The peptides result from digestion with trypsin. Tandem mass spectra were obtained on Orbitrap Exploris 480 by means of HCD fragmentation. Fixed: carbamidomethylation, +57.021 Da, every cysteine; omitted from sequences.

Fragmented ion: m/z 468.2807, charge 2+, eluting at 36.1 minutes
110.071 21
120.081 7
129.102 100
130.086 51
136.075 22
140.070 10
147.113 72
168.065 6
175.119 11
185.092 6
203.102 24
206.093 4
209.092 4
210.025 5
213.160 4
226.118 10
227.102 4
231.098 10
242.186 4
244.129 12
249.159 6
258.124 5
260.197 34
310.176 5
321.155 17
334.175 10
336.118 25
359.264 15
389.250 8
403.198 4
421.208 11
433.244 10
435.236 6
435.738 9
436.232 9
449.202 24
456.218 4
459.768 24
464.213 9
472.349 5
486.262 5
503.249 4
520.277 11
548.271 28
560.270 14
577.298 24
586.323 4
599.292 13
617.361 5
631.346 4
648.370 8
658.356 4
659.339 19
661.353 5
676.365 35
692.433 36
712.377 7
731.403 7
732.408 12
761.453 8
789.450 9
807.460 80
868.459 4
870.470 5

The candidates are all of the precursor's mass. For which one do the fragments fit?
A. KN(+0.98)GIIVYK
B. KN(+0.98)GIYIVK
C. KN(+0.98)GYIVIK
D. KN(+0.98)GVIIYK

(C)
How many b and y ions does each candidate match? 6 for A, 7 for B, 11 for C and 6 for D.

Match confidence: near certain
Ions assigned: 129.102: y1-H2O+; 130.086: y1-NH3+; 136.075: imm. Y; 147.113: y1+; 213.160: int. IV; 226.118: b2-H2O+; 227.102: b2-NH3+; 242.186: y2-H2O+; 244.129: b2+; 260.197: y2+; 334.175: int. GYI; 336.118: int. N(+0.98)GY; 359.264: y3+; 433.244: int. GYIV; 449.202: int. N(+0.98)GYI; 459.768: prec-NH3++; 464.213: b4+; 472.349: y4+; 560.270: b5-NH3+; 577.298: b5+; 648.370: a6+; 658.356: b6-H2O+; 659.339: b6-NH3+; 676.365: b6+; 692.433: y6+; 761.453: a7+; 789.450: b7+; 807.460: y7+